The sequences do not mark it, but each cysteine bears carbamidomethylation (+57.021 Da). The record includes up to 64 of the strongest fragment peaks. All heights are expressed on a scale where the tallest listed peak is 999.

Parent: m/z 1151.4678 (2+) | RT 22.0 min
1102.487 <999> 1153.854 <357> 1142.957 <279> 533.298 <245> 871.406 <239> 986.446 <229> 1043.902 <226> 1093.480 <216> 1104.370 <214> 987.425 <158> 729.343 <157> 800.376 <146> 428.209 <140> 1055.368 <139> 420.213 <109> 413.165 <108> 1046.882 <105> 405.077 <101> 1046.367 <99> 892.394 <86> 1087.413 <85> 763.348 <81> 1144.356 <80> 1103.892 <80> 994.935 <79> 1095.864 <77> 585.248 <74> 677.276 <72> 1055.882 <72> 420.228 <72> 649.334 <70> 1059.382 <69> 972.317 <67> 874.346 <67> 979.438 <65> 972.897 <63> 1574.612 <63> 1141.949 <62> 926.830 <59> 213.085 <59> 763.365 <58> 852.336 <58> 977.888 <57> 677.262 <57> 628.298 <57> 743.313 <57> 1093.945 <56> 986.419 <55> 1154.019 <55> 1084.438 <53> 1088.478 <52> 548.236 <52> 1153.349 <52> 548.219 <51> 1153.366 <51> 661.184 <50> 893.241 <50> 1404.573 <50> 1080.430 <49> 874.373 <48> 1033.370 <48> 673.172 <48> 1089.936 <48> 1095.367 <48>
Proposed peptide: KSPDEATAADQES[Phospho]EDDLSASR (near certain, 99%)
Bond coverage: 13 of 20 | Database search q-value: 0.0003 | Organism: Homo sapiens | Observed mass: 2300.921 Da | Residues the ladder does not order: P3-D4, E5-A6, Q11-E12, S18-R21
Peak annotations:
1102.487 <999>(parent-H3PO4++) 1153.854 <357>(?) 1142.957 <279>(parent-NH3++) 533.298 <245>(y5) 871.406 <239>(b9) 986.446 <229>(b10) 1043.902 <226>(y19++) 1093.480 <216>(?) 1104.370 <214>(?) 987.425 <158>(?) 729.343 <157>(b7) 800.376 <146>(b8) 428.209 <140>(b4) 1055.368 <139>(?) 420.213 <109>(y4) 413.165 <108>(PDEA internal) 1046.882 <105>(?) 405.077 <101>(?) 1046.367 <99>(?) 892.394 <86>(y8) 1087.413 <85>(y20++) 763.348 <81>(?) 1144.356 <80>(?) 1103.892 <80>(?) 994.935 <79>(y19-H3PO4++) 1095.864 <77>(?) 585.248 <74>(PDEATA internal) 677.276 <72>(?) 1055.882 <72>(b20-NH3++) 420.228 <72>(?) 649.334 <70>(?) 1059.382 <69>(y9) 972.317 <67>(?) 874.346 <67>(?) 979.438 <65>(?) 972.897 <63>(?) 1574.612 <63>(?) 1141.949 <62>(?) 926.830 <59>(?) 213.085 <59>(PD internal) 763.365 <58>(y7) 852.336 <58>(?) 977.888 <57>(?) 677.262 <57>(?) 628.298 <57>(b6) 743.313 <57>(?) 1093.945 <56>(?) 986.419 <55>(?) 1154.019 <55>(?) 1084.438 <53>(?) 1088.478 <52>(?) 548.236 <52>(?) 1153.349 <52>(?) 548.219 <51>(?) 1153.366 <51>(?) 661.184 <50>(?) 893.241 <50>(?) 1404.573 <50>(y13-H3PO4) 1080.430 <49>(?) 874.373 <48>(y8-H2O) 1033.370 <48>(?) 673.172 <48>(?) 1089.936 <48>(?) 1095.367 <48>(?)

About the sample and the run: Sample origin: Homo sapiens. Proteogenomic study of adenocarcinoma of the esophagogastric junction (AEG), profiling the proteome and phosphoproteome of tumor tissues and paired normal adjacent tissues from 103 untreated patients. Tumor versus normal differences and proteomic subtypes of tumors were examined. Proteins were subjected to digestion with trypsin. What were the spectra measured on? autoflex.